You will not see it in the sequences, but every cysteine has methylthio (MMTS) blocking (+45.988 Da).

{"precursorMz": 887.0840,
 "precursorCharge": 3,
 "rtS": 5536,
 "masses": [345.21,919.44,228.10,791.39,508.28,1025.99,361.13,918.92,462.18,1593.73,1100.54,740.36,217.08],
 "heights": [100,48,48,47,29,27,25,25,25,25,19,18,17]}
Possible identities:
* SSADTFTISGVSTNKENEGPEYPTK, 0.90
Chemical formula: C113H175N29O45
Error: +0.2 ppm
Matched intensity: 81%
Backbone bonds with an ion: 8 of 24
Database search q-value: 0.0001
Source protein: Probable serine/threonine-protein kinase HSL1 (HSL1, P34244)
Protein positions: 761-785
Protein's organism: Saccharomyces cerevisiae
Neutral mass: 2658.230 Da
Assigned peaks:
- internal DT, 217.08
- b3-H2O, 228.10
- y3, 345.21
- b4, 361.13
- b5, 462.18
- y4, 508.28
- y7, 791.39
- y17++, 918.92
- y19++, 1025.99
- y14, 1593.73

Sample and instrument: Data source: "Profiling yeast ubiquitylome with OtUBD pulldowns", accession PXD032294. Organism: Saccharomyces cerevisiae. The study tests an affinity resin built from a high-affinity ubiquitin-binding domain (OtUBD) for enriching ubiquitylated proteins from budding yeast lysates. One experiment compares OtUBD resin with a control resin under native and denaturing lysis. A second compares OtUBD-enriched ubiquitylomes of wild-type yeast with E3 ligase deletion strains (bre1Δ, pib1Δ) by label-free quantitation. Sample conditions: material: whole cell lysate, affinity pulldown eluate; medium: YPD; time: mid-exponential phase. The peptides result from digestion with trypsin. The mass spectrometer used for acquisition was Q Exactive.